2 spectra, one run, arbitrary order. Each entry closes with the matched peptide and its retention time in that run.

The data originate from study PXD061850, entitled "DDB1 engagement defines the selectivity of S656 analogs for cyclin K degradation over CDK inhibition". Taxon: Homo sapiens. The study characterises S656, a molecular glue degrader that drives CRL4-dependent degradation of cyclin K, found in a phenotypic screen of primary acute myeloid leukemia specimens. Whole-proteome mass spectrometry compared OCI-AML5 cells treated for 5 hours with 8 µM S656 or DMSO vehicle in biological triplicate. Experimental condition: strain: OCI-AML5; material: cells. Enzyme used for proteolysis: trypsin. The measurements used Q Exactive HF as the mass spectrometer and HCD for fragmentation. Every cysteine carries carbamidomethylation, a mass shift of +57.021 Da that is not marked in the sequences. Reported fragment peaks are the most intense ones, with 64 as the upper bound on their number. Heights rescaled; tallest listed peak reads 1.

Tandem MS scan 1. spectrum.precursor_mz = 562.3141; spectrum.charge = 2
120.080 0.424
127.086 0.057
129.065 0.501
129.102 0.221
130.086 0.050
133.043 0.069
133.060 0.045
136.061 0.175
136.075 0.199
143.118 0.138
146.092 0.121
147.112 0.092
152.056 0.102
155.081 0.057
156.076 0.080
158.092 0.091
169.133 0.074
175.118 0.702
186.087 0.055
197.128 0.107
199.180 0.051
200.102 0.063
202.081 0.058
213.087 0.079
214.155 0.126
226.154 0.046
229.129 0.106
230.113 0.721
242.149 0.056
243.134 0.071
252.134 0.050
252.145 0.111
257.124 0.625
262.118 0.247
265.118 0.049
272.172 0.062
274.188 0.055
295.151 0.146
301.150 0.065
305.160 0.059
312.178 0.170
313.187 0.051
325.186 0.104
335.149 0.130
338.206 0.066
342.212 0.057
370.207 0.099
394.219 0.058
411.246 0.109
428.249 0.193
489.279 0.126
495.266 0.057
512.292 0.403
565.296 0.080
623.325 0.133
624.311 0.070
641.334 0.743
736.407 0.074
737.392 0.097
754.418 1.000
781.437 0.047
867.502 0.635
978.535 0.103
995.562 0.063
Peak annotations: [(175.118, "y1"), (312.178, "y2"), (411.246, "y3"), (512.292, "y4"), (641.334, "y5"), (754.418, "y6"), (867.502, "y7"), (995.562, "y8"), (129.065, "b2"), (257.124, "b3"), (370.207, "b4"), (158.092, "y1-NH3"), (295.151, "y2-NH3"), (394.219, "y3-NH3"), (495.266, "y4-NH3"), (623.325, "y5-H2O"), (624.311, "y5-NH3"), (736.407, "y6-H2O"), (737.392, "y6-NH3"), (978.535, "y8-NH3"), (489.279, "y8-H2O²⁺"), (229.129, "a3"), (342.212, "a4"), (200.102, "internal AQ"), (214.155, "internal QL-CO"), (242.149, "internal QL"), (243.134, "internal LE"), (313.187, "internal AQL")]
Top hit: GAQLLETVHR 0.99
Recorded at 50.1 min

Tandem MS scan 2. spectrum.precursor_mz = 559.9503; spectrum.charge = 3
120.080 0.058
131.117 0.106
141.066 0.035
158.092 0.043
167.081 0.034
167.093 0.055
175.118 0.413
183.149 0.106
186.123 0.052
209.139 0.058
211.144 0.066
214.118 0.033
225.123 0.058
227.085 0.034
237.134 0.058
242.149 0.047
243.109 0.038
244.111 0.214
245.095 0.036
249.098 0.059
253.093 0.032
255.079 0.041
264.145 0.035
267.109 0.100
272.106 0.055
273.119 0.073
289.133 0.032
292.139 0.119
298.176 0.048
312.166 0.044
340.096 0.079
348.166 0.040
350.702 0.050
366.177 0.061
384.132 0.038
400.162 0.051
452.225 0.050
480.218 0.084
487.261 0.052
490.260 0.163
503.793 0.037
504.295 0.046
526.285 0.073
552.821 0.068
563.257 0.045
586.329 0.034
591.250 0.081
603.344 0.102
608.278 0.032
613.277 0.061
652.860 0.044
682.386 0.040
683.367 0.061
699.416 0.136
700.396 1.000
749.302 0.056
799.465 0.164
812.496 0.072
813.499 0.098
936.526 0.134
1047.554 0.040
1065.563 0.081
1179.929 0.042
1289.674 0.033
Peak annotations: [(175.118, "y1"), (490.260, "y4"), (603.344, "y5"), (700.396, "y6"), (350.702, "y6²⁺"), (799.465, "y7"), (936.526, "y8"), (1065.563, "y9"), (141.066, "b1"), (272.106, "b2"), (400.162, "b3"), (613.277, "b5"), (158.092, "y1-NH3"), (273.119, "y2-NH3"), (682.386, "y6-H2O"), (683.367, "y6-NH3"), (1047.554, "y9-H2O"), (255.079, "b2-NH3"), (244.111, "a2"), (183.149, "internal PL-CO"), (186.123, "internal NV-CO"), (209.139, "internal HV-CO"), (211.144, "internal PL"), (214.118, "internal NV"), (237.134, "internal HV"), (243.109, "internal QN"), (249.098, "internal EH-H2O"), (267.109, "internal EH"), (298.176, "internal PLS"), (348.166, "internal VEH-H2O"), (366.177, "internal VEH"), (480.218, "internal NVEH"), (526.285, "internal PLSLD")]
Top hit: (+26)-NMQNVEHVPLSLDR 0.90
Recorded at 78.7 min